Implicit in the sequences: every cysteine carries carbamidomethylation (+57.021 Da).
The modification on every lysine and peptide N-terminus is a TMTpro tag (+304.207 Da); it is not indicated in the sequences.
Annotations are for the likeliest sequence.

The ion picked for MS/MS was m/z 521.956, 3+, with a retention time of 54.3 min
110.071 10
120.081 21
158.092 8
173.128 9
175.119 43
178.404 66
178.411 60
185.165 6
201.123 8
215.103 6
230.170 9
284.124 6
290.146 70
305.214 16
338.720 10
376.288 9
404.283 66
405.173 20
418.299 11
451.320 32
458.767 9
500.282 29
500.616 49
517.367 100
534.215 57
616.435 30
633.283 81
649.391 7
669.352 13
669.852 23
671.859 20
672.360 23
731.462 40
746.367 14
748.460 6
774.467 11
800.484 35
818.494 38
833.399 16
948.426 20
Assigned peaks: 175.119: y1 +R; 290.146: y2 +D; 405.173: y3 +D; 534.215: y4 +E; 633.283: y5 +V; 746.367: y6 +L; 833.399: y7 +S; 948.426: y8 +D; 404.283: b1 +V; 517.367: b2 +L; 616.435: b3 +V; 731.462: b4 +D; 818.494: b5 +S; 158.092: y1-NH3; 800.484: b5-H2O; 376.288: a1; 173.128: int SL-CO; 201.123: int SL; 215.103: int VD; 305.214: intact tag
Proposed peptides:
1. VLVDSLVEDDR: confident
Calculated mass: 1562.8476 Da; Bond coverage: 10 of 10; Observed mass: 1562.846 Da; Stretches of unproven order: none

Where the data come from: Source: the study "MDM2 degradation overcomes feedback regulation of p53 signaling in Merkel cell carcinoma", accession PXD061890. The sample under study is from Homo sapiens. Protease: trypsin. MS2 spectra: HCD, acquired on Orbitrap Fusion Lumos.